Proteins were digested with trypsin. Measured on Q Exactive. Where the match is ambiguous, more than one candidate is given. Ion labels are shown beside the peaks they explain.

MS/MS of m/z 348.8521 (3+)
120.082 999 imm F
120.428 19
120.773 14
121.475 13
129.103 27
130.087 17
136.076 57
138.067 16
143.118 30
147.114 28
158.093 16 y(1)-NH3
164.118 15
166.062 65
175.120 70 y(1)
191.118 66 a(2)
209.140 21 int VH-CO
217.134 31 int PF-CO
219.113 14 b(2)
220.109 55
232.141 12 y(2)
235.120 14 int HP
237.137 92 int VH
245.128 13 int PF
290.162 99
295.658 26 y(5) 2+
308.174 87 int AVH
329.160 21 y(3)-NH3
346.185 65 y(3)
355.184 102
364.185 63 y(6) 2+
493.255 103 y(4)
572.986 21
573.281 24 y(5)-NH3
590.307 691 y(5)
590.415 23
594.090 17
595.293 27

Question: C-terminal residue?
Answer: R, arginine.

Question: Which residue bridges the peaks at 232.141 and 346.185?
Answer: The distance between the peaks is 114.044, which fits the residue mass of asparagine (N), 114.043.

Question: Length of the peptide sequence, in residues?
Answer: Peptide length = 9 residues.

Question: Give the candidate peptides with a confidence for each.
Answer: FAVHPFNGR
Reliability: 99%

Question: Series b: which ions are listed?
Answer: b2.